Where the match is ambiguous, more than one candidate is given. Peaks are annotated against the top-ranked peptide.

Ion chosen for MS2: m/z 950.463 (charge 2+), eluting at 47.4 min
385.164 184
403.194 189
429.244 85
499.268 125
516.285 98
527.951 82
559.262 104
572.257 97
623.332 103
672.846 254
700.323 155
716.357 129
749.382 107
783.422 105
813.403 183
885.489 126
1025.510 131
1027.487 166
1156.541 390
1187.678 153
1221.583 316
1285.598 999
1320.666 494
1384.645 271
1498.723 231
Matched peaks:
572.257 → y4
700.323 → y5
813.403 → y6
1027.487 → y8
1156.541 → y9
1285.598 → y10
1384.645 → y11
749.382 → y12++
1221.583 → y10-CH4SO
Top candidate: SVSELVEEDVLQMFM[+15.9949]K [tentative] or SVSELVEEDVLQM[+15.9949]FMK [tentative]
The site of the modification is ambiguous.
Neutral mass: 1898.911 Da

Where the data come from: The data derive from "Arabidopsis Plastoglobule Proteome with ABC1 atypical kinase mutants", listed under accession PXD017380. Species sampled: Arabidopsis thaliana. The sample: strain: Col-0; time: 2.5 weeks growth; medium: soil, 16 hour photoperiod. The proteins had been digested by trypsin. Acquisition was done on Q Exactive.